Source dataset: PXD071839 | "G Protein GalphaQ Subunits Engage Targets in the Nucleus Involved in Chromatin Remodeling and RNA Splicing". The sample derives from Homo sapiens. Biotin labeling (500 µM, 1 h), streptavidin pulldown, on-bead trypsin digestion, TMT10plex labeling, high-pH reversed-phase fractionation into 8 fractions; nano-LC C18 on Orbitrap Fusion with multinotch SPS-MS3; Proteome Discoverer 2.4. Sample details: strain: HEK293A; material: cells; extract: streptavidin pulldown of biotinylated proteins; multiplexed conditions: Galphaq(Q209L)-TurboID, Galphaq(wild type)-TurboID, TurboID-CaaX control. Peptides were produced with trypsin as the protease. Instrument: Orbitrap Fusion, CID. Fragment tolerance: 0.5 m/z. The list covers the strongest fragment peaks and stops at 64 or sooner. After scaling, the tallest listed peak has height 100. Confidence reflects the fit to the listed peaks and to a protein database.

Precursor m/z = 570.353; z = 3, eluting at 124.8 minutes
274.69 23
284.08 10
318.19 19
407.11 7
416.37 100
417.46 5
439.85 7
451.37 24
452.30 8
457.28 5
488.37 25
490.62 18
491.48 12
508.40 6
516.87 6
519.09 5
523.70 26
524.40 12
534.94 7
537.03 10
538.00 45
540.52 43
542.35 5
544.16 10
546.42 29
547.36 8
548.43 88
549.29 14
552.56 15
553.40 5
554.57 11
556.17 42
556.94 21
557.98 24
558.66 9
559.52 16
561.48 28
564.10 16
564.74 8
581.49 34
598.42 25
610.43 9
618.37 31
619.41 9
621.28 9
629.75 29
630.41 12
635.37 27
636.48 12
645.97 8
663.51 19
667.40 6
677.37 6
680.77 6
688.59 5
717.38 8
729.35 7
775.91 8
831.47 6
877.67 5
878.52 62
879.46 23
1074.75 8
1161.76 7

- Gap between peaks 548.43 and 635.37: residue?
  For a gap of 86.94, the match is serine (S), with residue mass 87.03.

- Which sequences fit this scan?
  [+304.2071]-SILPYPVSPK[+304.2071] - confident

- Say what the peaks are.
  416.37 = y5²⁺, 548.43 = y2, 878.52 = b5, 538.00 = b7²⁺, 581.49 = b8²⁺, 618.37 = b3, 546.42 = y7²⁺, 629.75 = b9²⁺, 635.37 = y3, 488.37 = b6²⁺, 451.37 = y1, 274.69 = y2²⁺, 879.46 = b5 iso1, 318.19 = y3²⁺, 549.29 = y2 iso1, 636.48 = y3 iso1, 619.41 = b3 iso1, 452.30 = y1 iso1, 717.38 = y4-NH3, 439.85 = b5²⁺, 1161.76 = b8, 831.47 = y5

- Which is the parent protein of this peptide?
  MAX gene-associated protein (MGA, Q8IWI9), residues 917 to 926.

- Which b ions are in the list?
  b3, b5, b6, b7, b8 and b9.

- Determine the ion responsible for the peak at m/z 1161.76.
  m/z 1161.76: b8, the first 8 residues (SILPYPVS), charge 1+.